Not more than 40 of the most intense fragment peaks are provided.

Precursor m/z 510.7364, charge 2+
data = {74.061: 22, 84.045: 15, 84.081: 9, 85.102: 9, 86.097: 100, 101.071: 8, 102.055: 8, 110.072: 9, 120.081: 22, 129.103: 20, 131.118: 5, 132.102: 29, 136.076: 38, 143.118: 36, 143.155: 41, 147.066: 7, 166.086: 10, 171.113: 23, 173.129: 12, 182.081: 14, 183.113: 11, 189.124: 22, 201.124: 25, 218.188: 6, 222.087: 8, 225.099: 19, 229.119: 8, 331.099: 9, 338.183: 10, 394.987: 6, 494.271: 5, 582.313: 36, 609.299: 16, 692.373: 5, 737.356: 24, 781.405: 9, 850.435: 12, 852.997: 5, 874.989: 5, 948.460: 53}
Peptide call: SHLEDYSGL - 90%
PTMs: none
Precursor mass error: +2.2 ppm
Intensity explained: 37%
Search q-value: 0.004
Measured neutral mass: 1019.458 Da
Residues the ladder does not order: S1-H2, E4-S7
Peak identities: 84.045 imm. E-H2O, 86.097 imm. L/I, 102.055 imm. E, 110.072 imm. H, 132.102 y1, 136.076 imm. Y, 171.113 y2-H2O, 189.124 y2, 225.099 b2, 338.183 b3

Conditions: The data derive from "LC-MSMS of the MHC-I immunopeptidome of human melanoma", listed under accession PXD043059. Species: Homo sapiens. Sample details: extract: MHC class I immunoprecipitated peptides. The peptides went into the measurement without being digested by a protease. Analysis was carried out on orbitrap.